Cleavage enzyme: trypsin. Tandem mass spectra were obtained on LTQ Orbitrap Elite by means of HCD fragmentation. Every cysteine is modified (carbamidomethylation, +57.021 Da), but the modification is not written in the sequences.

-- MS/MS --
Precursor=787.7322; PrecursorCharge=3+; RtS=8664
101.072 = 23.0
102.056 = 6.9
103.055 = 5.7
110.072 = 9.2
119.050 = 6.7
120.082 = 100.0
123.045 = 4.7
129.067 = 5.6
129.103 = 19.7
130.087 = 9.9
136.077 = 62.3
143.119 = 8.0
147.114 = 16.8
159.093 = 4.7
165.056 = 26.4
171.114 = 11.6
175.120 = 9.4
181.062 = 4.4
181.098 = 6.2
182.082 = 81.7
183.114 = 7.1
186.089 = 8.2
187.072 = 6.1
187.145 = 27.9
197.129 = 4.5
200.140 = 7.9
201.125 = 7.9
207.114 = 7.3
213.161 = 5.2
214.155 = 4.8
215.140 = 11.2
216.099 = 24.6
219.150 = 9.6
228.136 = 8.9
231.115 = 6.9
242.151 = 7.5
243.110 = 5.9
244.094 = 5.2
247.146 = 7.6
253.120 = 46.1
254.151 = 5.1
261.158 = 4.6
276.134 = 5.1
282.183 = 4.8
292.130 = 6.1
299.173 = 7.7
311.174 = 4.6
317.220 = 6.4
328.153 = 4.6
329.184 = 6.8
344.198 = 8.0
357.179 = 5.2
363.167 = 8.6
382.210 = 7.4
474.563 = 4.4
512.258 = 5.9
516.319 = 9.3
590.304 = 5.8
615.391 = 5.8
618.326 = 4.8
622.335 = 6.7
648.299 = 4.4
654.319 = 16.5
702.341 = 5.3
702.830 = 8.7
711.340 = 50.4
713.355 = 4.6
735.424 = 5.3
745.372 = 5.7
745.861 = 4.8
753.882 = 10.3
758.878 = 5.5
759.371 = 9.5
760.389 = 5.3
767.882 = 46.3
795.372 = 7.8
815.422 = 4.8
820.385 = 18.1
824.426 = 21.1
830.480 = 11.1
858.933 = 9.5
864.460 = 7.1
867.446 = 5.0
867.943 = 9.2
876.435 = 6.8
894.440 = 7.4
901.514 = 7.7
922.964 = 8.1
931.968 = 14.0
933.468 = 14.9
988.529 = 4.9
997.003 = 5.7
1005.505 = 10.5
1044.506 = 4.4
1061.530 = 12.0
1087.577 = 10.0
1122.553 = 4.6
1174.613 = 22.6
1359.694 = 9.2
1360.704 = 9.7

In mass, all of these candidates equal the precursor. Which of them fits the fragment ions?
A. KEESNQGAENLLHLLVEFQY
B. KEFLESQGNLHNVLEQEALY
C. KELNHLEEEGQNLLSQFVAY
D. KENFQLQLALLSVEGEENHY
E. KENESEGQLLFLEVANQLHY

Best fit: C

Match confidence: 99%
Peak identities: 182.08 is y(1) | 253.12 is y(2) | 622.34 is b(5) | 735.42 is b(6) | 864.46 is b(7) | 1122.55 is b(9) | 654.32 is b(11)++ | 711.34 is b(12)++ | 767.88 is b(13)++ | 824.43 is b(14)++ | 867.94 is b(15)++ | 931.97 is b(16)++ | 1005.51 is b(17)++ | 702.34 is b(12)-H2O++ | 702.83 is b(12)-NH3++ | 758.88 is b(13)-H2O++ | 759.37 is b(13)-NH3++ | 815.42 is b(14)-H2O++ | 858.93 is b(15)-H2O++ | 922.96 is b(16)-H2O++ | 143.12 is int. VA-CO | 171.11 is int. VA | 183.11 is int. LS-H2O | 186.09 is int. GQ | 187.07 is int. EG | 200.14 is int. LN-CO | 201.13 is int. LS | 216.10 is int. SQ | 219.15 is int. FV-CO | 228.14 is int. LN | 243.11 is int. QN | 247.15 is int. FV | 276.13 is int. QF | 311.17 is int. LSQ-H2O | 329.18 is int. LSQ | 357.18 is int. ELN | 363.17 is int. SQF | 101.07 is Q immonium | 102.06 is E immonium | 110.07 is H immonium | 120.08 is F immonium | 136.08 is Y immonium